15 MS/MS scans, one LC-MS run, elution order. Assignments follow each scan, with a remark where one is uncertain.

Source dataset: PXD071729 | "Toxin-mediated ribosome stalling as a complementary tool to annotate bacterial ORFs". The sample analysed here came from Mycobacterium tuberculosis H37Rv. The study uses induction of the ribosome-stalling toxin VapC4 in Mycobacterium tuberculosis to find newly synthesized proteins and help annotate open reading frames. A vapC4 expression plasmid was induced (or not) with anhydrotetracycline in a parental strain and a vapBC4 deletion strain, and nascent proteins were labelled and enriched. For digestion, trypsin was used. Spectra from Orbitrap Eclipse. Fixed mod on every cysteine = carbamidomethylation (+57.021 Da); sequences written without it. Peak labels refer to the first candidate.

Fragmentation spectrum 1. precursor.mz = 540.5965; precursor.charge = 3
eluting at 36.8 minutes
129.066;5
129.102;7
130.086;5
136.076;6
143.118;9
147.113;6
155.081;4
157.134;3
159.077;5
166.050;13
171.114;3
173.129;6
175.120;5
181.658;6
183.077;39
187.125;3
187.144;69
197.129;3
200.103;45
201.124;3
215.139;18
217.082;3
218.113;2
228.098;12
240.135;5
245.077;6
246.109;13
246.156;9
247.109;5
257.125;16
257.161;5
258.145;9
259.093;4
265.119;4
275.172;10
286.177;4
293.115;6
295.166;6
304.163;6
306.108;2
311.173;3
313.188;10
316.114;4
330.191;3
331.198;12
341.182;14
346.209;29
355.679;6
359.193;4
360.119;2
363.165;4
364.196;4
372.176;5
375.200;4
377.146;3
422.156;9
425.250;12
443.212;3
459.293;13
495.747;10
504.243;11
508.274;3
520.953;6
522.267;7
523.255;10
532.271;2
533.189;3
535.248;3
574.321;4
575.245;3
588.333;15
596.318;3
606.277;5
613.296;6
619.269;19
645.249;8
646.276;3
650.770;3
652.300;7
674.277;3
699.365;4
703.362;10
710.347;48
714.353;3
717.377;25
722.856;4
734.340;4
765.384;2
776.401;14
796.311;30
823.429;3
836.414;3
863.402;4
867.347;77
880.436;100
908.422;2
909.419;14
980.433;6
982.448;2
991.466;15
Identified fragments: y1-H2O = 129.102; y1-NH3 = 130.086; y1 = 147.113; y2-H2O = 257.161; y2-NH3 = 258.145; y2 = 275.172; y3-NH3 = 359.193; y4 = 523.255
ID: VDWRPGVTDAM(+15.99)TQK
Match confidence: 35%

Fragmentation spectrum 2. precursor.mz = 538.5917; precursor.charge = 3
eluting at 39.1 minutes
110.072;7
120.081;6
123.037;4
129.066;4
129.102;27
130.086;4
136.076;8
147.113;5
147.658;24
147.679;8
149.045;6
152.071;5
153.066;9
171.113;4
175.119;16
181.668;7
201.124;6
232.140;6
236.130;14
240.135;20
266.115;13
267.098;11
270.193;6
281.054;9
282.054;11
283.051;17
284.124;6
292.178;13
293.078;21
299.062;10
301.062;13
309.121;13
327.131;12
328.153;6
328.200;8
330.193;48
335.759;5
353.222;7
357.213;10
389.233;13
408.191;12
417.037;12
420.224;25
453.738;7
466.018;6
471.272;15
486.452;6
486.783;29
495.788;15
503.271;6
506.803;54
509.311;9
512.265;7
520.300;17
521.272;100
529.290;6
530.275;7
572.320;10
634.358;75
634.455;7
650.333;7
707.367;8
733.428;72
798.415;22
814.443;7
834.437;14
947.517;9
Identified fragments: y1 = 175.119; y4 = 471.272; y5 = 572.320; y7 = 798.415
ID: QQLDDNTPETPAQR with an M+1 precursor
Match confidence: 60%

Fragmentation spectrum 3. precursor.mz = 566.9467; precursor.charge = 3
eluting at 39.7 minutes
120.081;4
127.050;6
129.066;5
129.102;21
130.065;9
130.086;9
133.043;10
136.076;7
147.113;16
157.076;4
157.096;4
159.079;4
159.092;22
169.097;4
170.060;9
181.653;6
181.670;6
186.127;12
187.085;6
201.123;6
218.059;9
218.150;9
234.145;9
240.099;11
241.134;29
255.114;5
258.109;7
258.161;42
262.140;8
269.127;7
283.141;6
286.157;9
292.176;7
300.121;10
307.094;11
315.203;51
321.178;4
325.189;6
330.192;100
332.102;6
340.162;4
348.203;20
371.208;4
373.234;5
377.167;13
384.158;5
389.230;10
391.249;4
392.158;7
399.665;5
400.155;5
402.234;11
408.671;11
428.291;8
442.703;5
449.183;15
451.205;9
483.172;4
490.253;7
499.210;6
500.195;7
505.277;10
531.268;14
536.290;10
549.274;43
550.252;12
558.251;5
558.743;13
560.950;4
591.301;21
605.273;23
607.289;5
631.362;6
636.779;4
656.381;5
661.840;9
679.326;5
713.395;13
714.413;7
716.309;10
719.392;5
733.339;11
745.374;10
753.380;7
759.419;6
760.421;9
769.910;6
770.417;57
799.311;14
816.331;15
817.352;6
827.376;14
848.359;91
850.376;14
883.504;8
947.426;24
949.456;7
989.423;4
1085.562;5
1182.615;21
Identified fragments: y1-H2O = 129.102; y1-NH3 = 130.086; a1 = 133.043; y1 = 147.113; y2-NH3 = 201.123; b2 = 218.059; y2 = 218.150; int PSD = 300.121; y3 = 315.203; int NLP = 325.189; b3 = 332.102; b8-H2O++ = 399.665; b8-NH3++ = 400.155; b8++ = 408.671; y4 = 428.291; b5-H2O = 499.210; b5-NH3 = 500.195; parent-H2O+++ = 560.950; y6 = 656.381; y7 = 713.395; y16++ = 769.910; y8 = 770.417; b8-NH3 = 799.311; b8 = 816.331; y9 = 883.504; y11 = 1085.562; y12 = 1182.615
ID: CGNGKPSDLGGNNLPAK
Match confidence: 99%
Mass error: +1.6 ppm | Backbone bonds with an ion: 13 of 16 | Peptide ends: one end was not made by the enzyme

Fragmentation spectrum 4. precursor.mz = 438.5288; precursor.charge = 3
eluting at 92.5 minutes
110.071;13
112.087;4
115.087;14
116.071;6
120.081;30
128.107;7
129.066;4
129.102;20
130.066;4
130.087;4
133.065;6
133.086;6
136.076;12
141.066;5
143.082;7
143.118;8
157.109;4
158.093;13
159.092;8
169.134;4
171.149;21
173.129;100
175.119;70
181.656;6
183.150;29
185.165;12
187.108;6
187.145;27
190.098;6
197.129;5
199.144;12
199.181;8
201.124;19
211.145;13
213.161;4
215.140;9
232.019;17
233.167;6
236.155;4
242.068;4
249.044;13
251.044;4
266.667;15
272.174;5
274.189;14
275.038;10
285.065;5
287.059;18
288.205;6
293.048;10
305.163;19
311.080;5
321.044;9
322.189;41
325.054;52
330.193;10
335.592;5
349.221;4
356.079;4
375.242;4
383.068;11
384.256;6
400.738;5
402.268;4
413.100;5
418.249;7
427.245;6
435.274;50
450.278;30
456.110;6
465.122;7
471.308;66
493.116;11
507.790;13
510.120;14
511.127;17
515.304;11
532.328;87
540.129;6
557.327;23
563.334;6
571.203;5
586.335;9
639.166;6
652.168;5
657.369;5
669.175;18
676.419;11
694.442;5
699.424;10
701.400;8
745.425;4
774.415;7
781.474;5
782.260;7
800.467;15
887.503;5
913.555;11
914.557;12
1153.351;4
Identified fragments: imm(R-NH3) = 112.087; a2 = 115.087; imm(F) = 120.081; b2 = 143.082; y1-H2O = 157.109; y1-NH3 = 158.093; y1 = 175.119; y4++ = 266.667; y2-NH3 = 305.163; y2 = 322.189; y3-NH3 = 418.249; y3 = 435.274; y4-NH3 = 515.304; y4 = 532.328; b6 = 540.129; b7 = 669.175; b8 = 782.260
ID: AAADSAELPLFR plus an iron(III) ion in place of three protons (+52.911 Da), site not determined
Match confidence: 90%

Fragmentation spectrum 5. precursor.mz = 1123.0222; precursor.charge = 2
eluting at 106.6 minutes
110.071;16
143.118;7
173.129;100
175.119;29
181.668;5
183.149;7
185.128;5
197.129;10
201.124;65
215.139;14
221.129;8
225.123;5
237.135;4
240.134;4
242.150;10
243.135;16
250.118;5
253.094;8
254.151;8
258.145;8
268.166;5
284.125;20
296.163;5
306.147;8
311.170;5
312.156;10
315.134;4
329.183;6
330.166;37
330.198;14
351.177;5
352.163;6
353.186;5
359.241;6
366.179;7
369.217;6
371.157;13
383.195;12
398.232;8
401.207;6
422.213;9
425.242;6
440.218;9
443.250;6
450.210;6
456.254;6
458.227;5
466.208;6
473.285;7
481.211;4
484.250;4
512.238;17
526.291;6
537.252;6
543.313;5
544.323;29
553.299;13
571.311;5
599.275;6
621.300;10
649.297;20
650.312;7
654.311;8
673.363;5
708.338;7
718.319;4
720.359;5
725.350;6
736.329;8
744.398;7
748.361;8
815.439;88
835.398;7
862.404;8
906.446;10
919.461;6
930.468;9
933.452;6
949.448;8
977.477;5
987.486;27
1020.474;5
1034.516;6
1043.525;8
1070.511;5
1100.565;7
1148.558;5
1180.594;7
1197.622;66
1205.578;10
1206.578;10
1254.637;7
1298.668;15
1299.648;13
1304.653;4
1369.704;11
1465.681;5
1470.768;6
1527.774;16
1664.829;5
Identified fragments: y1 = 175.119; a2 = 221.129; b3 = 306.147; y9 = 1034.516; y11 = 1148.558; y12 = 1205.578; y12 iso1 = 1206.578; y13 = 1304.653
ID: TFGLETMCVGGGQGMAMVIER with an M+1 precursor
Match confidence: 80%

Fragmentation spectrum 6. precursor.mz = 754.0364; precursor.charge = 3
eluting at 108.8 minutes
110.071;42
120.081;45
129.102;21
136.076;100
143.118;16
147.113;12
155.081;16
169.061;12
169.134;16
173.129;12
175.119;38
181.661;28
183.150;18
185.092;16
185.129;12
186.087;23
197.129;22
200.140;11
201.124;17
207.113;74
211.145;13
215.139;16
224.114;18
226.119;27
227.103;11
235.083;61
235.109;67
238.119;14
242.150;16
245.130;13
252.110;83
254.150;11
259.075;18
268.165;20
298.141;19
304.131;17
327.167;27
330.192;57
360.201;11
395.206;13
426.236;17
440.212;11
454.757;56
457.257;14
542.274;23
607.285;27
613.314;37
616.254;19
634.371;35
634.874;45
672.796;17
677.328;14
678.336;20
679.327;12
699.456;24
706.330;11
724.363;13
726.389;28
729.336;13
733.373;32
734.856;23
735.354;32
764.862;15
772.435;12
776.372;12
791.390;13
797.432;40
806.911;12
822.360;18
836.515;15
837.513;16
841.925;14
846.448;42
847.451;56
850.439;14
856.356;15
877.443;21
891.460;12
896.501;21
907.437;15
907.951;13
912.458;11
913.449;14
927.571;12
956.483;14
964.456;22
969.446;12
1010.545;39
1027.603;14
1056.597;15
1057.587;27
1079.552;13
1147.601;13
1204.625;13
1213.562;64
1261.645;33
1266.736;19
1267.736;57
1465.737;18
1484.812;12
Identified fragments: imm(H) = 110.071; imm(F) = 120.081; y1 = 175.119; y4++ = 238.119; y3 = 360.201; b5-NH3 = 542.274; y10++ = 607.285; y12++ = 729.336; y13++ = 764.862; y7 = 856.356; y8 = 969.446; y10 = 1213.562
ID: QMLSVATAMIPFLEHDDANR with an M+1 precursor
Match confidence: 70%

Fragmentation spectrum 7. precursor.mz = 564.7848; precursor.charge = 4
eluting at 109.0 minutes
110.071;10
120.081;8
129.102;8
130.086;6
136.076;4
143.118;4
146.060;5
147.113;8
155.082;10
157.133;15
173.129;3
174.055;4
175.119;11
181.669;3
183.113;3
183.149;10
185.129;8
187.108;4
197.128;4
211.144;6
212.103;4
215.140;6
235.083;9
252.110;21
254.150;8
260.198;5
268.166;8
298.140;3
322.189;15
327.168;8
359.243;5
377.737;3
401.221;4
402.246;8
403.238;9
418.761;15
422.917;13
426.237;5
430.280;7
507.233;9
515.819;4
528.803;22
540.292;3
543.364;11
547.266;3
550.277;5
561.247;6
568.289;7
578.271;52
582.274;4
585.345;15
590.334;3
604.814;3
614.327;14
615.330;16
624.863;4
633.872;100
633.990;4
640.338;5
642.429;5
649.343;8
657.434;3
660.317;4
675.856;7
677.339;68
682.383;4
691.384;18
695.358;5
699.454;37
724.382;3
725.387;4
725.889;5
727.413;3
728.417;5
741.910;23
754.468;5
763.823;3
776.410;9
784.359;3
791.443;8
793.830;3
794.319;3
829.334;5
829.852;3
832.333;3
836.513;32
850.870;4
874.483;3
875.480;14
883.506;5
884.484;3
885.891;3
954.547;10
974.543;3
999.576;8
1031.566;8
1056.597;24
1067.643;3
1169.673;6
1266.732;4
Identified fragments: imm(H) = 110.071; y1-H2O = 129.102; y1-NH3 = 130.086; y1 = 147.113; a2 = 157.133; b2 = 185.129; b3-H2O = 254.150; y2 = 260.198; y6++ = 377.737; b5-CH4SO = 426.237; y6 = 754.468; y7 = 883.506; b16++ = 885.891; y8 = 954.547; y9 = 1067.643
ID: IASAM(+15.99)AHDEGW(+3.99)LAEHMLILK
Match confidence: 35%

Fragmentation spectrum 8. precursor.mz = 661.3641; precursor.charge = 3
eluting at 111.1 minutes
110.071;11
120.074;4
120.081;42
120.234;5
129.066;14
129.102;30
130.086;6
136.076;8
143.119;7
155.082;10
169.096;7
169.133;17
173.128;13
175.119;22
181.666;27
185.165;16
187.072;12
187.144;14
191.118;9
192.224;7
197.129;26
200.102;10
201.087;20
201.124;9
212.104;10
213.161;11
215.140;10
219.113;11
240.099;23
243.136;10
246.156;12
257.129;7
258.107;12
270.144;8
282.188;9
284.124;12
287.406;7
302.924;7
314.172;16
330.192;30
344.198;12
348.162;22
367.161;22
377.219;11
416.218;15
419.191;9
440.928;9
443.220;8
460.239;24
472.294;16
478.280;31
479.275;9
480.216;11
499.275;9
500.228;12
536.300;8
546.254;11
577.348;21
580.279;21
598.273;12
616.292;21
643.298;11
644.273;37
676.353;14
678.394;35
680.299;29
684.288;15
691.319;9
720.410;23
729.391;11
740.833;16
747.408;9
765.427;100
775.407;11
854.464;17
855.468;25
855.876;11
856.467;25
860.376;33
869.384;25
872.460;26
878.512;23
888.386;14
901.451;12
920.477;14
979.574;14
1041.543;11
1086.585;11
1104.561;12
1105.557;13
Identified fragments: imm(F) = 120.081; y1 = 175.119; int PGE = 284.124; int PVF = 344.198; b3 = 377.219; int KPVF = 472.294; y3 = 478.280; y4 = 577.348; y5 = 678.394; b6 = 720.410; y6 = 765.427; b8-H2O = 856.467; y7 = 878.512
ID: FTKPVFPGETLSTVIW(+3.99)R
Match confidence: 90%
Mass error: +1.6 ppm | Backbone bonds with an ion: 8 of 16

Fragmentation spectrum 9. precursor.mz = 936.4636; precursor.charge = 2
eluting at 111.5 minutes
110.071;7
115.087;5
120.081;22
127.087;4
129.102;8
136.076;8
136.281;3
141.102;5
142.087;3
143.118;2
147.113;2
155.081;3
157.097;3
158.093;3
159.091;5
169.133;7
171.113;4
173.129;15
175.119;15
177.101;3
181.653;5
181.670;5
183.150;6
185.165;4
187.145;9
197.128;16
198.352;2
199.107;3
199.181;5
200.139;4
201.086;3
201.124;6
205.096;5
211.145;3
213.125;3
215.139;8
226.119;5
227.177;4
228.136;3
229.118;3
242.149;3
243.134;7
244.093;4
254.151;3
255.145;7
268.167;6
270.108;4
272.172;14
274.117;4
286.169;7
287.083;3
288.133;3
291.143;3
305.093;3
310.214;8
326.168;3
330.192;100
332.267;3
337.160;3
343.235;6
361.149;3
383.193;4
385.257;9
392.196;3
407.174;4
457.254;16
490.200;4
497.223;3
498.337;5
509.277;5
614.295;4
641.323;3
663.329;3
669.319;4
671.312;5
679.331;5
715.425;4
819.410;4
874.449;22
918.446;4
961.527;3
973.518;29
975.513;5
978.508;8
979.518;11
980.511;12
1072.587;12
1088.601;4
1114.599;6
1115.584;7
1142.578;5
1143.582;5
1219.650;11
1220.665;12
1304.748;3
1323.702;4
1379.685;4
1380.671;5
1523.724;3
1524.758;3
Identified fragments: imm(F) = 120.081; y1-NH3 = 158.093; a2 = 173.129; y1 = 175.119; b2 = 201.124; y2-NH3 = 255.145; y2 = 272.172; int GSC-H2O = 287.083; int GSC = 305.093; y3 = 385.257; int CFV = 407.174; int CSEI = 490.200; y4 = 498.337; y7 = 874.449; y8 = 973.518; y9 = 1072.587; y10 = 1219.650; y11 = 1379.685; y13 = 1523.724
ID: SLFGSCFVVCSEILPR with an M+1 precursor
Match confidence: 99%
Backbone bonds with an ion: 11 of 15

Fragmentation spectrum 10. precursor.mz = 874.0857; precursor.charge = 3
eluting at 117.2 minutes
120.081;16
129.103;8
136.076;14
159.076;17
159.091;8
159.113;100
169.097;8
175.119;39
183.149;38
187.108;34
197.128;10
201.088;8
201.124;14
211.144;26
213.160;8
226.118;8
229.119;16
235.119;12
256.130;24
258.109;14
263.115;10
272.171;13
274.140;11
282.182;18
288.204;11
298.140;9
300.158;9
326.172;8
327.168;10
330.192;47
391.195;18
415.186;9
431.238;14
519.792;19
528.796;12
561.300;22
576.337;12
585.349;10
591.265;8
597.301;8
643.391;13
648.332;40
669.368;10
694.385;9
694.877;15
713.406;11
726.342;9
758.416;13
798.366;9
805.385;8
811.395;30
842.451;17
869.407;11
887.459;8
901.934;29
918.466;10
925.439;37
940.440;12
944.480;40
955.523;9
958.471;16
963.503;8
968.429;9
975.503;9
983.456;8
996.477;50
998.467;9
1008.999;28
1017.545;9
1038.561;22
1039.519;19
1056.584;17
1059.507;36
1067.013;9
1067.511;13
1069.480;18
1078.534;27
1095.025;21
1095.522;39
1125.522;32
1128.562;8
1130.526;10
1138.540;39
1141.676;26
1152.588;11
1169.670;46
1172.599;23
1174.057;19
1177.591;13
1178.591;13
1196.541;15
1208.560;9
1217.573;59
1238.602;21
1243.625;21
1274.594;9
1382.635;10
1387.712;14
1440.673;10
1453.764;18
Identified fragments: no ion series assigned
ID: none found

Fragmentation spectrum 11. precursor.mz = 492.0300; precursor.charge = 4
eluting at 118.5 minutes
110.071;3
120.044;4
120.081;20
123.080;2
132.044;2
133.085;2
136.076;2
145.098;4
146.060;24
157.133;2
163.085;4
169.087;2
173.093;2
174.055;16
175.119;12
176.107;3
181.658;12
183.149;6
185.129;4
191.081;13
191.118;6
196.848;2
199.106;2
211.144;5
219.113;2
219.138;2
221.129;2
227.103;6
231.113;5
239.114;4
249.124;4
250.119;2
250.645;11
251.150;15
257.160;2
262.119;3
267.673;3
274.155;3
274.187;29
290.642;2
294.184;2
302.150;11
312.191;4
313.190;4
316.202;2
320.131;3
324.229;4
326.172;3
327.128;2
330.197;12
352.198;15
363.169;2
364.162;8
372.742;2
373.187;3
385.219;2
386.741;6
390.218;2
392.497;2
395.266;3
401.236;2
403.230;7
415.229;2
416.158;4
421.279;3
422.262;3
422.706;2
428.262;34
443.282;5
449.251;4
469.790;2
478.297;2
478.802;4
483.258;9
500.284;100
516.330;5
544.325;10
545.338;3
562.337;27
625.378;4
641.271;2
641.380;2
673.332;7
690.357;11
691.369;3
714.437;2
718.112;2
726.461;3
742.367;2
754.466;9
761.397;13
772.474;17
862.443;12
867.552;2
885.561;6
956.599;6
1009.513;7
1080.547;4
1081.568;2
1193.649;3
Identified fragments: imm(H) = 110.071; imm(F) = 120.081; int TA-CO = 145.098; int LA-CO = 157.133; int TA = 173.093; y1 = 175.119; int PL-CO = 183.149; int LA = 185.129; int AF-CO = 191.118; int TP = 199.106; int PL = 211.144; int AF = 219.113; int FT-CO = 221.129; int PE = 227.103; int FT-H2O = 231.113; int HT = 239.114; int FT = 249.124; y4++ = 250.645; b2 = 251.150; y2-NH3 = 257.160; int AW(+3.99) = 262.119; y2 = 274.187; int TPL-H2O = 294.184; int TPL = 312.191; int LPL = 324.229; int PEV = 326.172; b6++ = 330.197; b3 = 352.198; int TAW(+3.99) = 363.169; y3-H2O = 385.219; b7++ = 386.741; int PLLA = 395.266; y3 = 403.230; int PLPL = 421.279; b8++ = 443.282; b4 = 449.251; b9-H2O++ = 469.790; b9++ = 478.802; y4-NH3 = 483.258; y4 = 500.284; b5-H2O = 544.325; b5 = 562.337; b6-H2O = 641.380; y5-NH3 = 673.332; y5 = 690.357; b7-H2O = 754.466; y6 = 761.397; b7 = 772.474; y7 = 862.443; b8-H2O = 867.552; b8 = 885.561; b9 = 956.599; y8 = 1009.513; y9 = 1080.547
ID: LHTPLPLLAFTAW(+3.99)PEVR
Match confidence: 90%
Mass error: +1.3 ppm | Backbone bonds with an ion: 15 of 16

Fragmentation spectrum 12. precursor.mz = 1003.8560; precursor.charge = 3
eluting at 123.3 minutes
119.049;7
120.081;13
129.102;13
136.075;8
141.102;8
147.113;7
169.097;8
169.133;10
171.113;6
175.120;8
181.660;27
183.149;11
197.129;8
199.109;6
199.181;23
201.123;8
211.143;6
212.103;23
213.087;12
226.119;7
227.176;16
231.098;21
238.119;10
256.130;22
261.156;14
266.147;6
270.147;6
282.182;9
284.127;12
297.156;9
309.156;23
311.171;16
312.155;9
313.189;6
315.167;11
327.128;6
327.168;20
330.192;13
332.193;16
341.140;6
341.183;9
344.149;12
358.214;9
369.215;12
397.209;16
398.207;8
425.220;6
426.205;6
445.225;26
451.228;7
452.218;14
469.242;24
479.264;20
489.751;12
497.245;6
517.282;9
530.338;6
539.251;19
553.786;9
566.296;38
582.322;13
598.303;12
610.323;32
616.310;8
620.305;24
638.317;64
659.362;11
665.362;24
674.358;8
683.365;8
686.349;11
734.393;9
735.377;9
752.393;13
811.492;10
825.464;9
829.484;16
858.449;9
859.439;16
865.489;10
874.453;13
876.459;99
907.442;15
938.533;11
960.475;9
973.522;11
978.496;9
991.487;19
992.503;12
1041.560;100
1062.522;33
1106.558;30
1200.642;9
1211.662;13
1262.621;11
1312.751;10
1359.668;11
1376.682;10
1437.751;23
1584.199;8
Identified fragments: imm(F) = 120.081; y1-H2O = 129.102; a2 = 141.102; y1 = 147.113; b2 = 169.097; int VP-CO = 169.133; int PT-CO = 171.113; int VP = 197.129; int PT = 199.109; int LL-CO = 199.181; int SL = 201.123; int PN = 212.103; int PD = 213.087; int LL = 227.176; b3-H2O = 238.119; b3 = 256.130; y2 = 261.156; int PTA = 270.147; int APD = 284.127; b4-H2O = 309.156; int PNV = 311.171; int PDV = 312.155; int AQL = 313.189; y3-NH3 = 315.167; b4 = 327.168; y3 = 332.193; int PTAA = 341.183; int VPTA = 369.215; int LADP = 397.209; int PNVS = 398.207; int PTAAQ = 469.242; y4 = 479.264; b6 = 539.251; y5 = 566.296; int PTAAQL = 582.322; a7 = 610.323; int PNVSFA = 616.310; b7-H2O = 620.305; b7 = 638.317; y6 = 665.362; b8 = 735.377; y8-H2O = 858.449; y8-NH3 = 859.439; y8 = 876.459; b10 = 907.442; b11-H2O = 960.475; b11 = 978.496; y9 = 991.487; y10 = 1062.522; b12 = 1106.558; y13-NH3 = 1359.668; y13 = 1376.682
ID: PASAPDVPTAAQLTSLLNSLADPNVSFANK
Match confidence: 99%
Mass error: +0.2 ppm | Backbone bonds with an ion: 19 of 29 | Peptide ends: one end was not made by the enzyme

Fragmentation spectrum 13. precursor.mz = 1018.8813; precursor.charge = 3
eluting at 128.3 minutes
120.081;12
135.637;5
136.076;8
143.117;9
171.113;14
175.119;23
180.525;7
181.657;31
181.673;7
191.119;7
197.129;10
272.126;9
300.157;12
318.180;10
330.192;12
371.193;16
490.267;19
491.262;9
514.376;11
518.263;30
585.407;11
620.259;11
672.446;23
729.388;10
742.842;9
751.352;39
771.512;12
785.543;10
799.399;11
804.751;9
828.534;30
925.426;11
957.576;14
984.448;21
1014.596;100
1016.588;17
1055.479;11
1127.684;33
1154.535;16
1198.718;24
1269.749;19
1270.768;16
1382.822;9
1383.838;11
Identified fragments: imm(F) = 120.081; a2 = 143.117; b2 = 171.113; y1 = 175.119; int AEA = 272.126; b3 = 300.157; b4 = 371.193; a5 = 490.267; y4 = 514.376; b5 = 518.263; y5 = 585.407; y6 = 672.446; y7 = 771.512; y8 = 828.534; y9 = 957.576; y10 = 1014.596; y11 = 1127.684; y12 = 1198.718; y13 = 1269.749
ID: VAEAFPANGATADTNAAVLAALGEGVSALLIR with an M+1 precursor
Match confidence: 98%
Backbone bonds with an ion: 15 of 31

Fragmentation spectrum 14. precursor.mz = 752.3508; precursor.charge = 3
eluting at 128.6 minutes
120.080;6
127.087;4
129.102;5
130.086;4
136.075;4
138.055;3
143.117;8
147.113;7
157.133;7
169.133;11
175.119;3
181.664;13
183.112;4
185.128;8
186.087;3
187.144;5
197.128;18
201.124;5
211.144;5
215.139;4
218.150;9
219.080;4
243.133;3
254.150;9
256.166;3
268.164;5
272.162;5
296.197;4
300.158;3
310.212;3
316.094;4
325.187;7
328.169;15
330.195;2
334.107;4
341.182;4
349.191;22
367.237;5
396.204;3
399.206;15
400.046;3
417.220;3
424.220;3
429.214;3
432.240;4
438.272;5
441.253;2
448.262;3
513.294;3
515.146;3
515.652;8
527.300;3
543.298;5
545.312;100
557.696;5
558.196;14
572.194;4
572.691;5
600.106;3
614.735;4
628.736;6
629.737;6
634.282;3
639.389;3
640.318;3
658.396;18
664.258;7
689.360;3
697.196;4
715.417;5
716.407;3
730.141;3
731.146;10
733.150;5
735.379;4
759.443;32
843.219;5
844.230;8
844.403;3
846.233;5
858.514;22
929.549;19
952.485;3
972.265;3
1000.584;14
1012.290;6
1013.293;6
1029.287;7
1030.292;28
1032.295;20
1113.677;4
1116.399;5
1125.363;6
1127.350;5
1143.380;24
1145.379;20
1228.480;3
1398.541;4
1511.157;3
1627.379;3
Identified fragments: y1-H2O = 129.102; y1-NH3 = 130.086; y1 = 147.113; y2-NH3 = 201.124; y2 = 218.150; b2 = 219.080; int AVT-H2O = 254.150; int IAA = 256.166; int AVT = 272.162; int IEG = 300.158; int IPV = 310.212; b3-H2O = 316.094; int PVM = 328.169; b3 = 334.107; y3 = 349.191; int PVMA = 399.206; int IPVM = 441.253; y4 = 448.262; y5 = 545.312; y6 = 658.396; b6 = 730.141; y7 = 759.443; b7 = 843.219; y8 = 858.514; y9 = 929.549; b8 = 972.265; y10 = 1000.584; b9 = 1029.287; y11 = 1113.677
ID: MSDPDMIEGIIAAVTIPVMAK plus an iron(III) ion in place of three protons (+52.911 Da), site not determined
Match confidence: 90%

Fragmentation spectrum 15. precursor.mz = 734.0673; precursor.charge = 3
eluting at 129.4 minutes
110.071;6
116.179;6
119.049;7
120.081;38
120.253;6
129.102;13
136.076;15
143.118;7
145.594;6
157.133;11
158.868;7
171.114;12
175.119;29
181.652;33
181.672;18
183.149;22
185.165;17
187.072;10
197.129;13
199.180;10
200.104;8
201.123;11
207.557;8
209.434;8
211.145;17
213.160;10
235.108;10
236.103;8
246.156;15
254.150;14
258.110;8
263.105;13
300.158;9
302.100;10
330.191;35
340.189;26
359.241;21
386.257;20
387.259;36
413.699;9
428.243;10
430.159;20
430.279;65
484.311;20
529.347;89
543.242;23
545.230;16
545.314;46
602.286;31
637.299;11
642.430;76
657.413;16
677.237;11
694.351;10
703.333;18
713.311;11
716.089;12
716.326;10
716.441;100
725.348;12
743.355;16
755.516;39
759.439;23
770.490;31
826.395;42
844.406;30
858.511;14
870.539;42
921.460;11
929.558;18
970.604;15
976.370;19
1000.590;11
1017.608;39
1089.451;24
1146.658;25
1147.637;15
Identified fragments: imm(F) = 120.081; int VA-CO = 143.118; int VA = 171.114; y1 = 175.119; int PL-CO = 183.149; int LV-CO = 185.165; int GE = 187.072; int IS = 201.123; int PL = 211.145; int LV = 213.160; int FD-CO = 235.108; y2 = 246.156; int EQ = 258.110; int FD = 263.105; b3 = 302.100; int PLE = 340.189; y3 = 359.241; b4 = 430.159; y4 = 430.279; y5 = 529.347; b5 = 543.242; int PLEFD = 602.286; y6 = 642.430; b7-H2O = 725.348; b7 = 743.355; y7 = 755.516; b8-H2O = 826.395; b8 = 844.406; y8 = 870.539; y9-NH3 = 1000.590; y9 = 1017.608; y10 = 1146.658
ID: N(+0.98)GEQISLTPLEFDLLVALAR
Match confidence: 98%
Mass error: +0.6 ppm | Backbone bonds with an ion: 15 of 19